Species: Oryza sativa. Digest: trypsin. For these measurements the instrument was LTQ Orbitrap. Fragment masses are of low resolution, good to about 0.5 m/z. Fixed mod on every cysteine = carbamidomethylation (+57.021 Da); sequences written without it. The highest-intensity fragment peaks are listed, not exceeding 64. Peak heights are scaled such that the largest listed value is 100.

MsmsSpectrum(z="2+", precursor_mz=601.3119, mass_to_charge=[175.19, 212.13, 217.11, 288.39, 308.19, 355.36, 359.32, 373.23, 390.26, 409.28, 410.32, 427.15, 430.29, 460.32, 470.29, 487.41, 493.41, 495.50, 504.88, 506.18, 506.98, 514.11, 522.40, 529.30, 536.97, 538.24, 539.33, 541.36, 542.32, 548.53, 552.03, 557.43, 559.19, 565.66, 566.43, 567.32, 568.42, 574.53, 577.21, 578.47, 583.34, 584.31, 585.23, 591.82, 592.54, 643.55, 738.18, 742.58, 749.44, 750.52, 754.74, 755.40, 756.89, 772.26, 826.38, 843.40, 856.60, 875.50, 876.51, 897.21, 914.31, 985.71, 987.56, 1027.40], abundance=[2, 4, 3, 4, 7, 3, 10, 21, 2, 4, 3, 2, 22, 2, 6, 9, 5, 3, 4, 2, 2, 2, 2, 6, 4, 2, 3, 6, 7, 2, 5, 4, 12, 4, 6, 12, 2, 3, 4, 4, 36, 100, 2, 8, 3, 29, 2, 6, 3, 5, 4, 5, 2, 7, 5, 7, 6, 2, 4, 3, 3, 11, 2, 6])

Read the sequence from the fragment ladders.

Precursor: m/z 601.3119; charge: 2+; neutral mass: 1200.609 Da.

y series, read from the C-terminus, beginning at water plus a proton (19.018):
y1 175.19: +156.17 = R
y2 288.39: +113.20 = L/I
y3 359.32: +70.93 = A
y4 430.29: +70.97 = A
y5 529.30: +99.01 = V
y6 643.55: +114.25 = N
y7 742.58: +99.03 = V
y8 856.60: +114.02 = N
y9 985.71: +129.11 = E
How far from the last y ion to MH+? 215.91 = tentatively D + T, or E + S, order unknown

b series, read from the N-terminus, starting from a proton (1.007):
b2 217.11: +216.10 = tentatively D + T, or E + S, order unknown
b4 460.32: +243.21 = tentatively D + K/Q, or E + N, or G + W, or R + S, order unknown
b5 559.19: +98.87 = V
b7 772.26: +213.07 = tentatively G + R, or N + V, order unknown
b8 843.40: +71.14 = A
b9 914.31: +70.91 = A
b10 1027.40: +113.09 = L/I
Remaining mass between the last b ion and MH+ - H2O: 156.21 = R

These singly charged ions give only part of the sequence: <216.10>ENVNVAALR. L is written for L/I.

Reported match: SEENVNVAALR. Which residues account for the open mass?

- SE: calculated 216.075, observed 216.10
Peptide mass: 1200.610 Da (calculated).

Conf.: 0.99
Peak assignments: 643.55 -> y6; 430.29 -> y4; 559.19 -> b5; 985.71 -> y9; 359.32 -> y3; 843.40 -> b8; 542.32 -> b5-NH3; 772.26 -> b7; 742.58 -> y7; 1027.40 -> b10; 856.60 -> y8; 541.36 -> b5-H2O; 529.30 -> y5; 755.40 -> b7-NH3; 826.38 -> b8-NH3; 288.39 -> y2; 914.31 -> b9; 217.11 -> b2; 460.32 -> b4; 175.19 -> y1